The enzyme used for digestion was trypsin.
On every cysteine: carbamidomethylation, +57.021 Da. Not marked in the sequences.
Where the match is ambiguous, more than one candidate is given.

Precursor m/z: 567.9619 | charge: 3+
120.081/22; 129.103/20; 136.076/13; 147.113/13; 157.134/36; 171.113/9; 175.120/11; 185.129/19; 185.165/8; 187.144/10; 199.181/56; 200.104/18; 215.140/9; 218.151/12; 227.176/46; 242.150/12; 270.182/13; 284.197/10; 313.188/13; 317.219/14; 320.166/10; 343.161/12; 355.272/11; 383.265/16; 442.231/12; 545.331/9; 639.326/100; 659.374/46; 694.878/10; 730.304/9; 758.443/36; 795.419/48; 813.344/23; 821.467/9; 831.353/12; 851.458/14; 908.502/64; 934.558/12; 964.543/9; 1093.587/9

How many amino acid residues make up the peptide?
It has 16 residues.

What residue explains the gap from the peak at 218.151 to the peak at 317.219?
Difference 99.068, in line with valine (V) (residue mass 99.068).

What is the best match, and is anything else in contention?
LPDSEGMTLVNDIVAK (confidence 0.99)

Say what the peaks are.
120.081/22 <unknown>; 129.103/20 <y1-H2O>; 136.076/13 <unknown>; 147.113/13 <y1>; 157.134/36 <unknown>; 171.113/9 <unknown>; 175.120/11 <unknown>; 185.129/19 <unknown>; 185.165/8 <unknown>; 187.144/10 <unknown>; 199.181/56 <unknown>; 200.104/18 <unknown>; 215.140/9 <unknown>; 218.151/12 <y2>; 227.176/46 <unknown>; 242.150/12 <unknown>; 270.182/13 <unknown>; 284.197/10 <internal-IVA>; 313.188/13 <unknown>; 317.219/14 <y3>; 320.166/10 <unknown>; 343.161/12 <internal-NDI>; 355.272/11 <unknown>; 383.265/16 <unknown>; 442.231/12 <internal-LVND>; 545.331/9 <y5>; 639.326/100 <unknown>; 659.374/46 <y6>; 694.878/10 <unknown>; 730.304/9 <b7>; 758.443/36 <y7>; 795.419/48 <unknown>; 813.344/23 <b8-H2O>; 821.467/9 <unknown>; 831.353/12 <b8>; 851.458/14 <unknown>; 908.502/64 <unknown>; 934.558/12 <unknown>; 964.543/9 <unknown>; 1093.587/9 <unknown>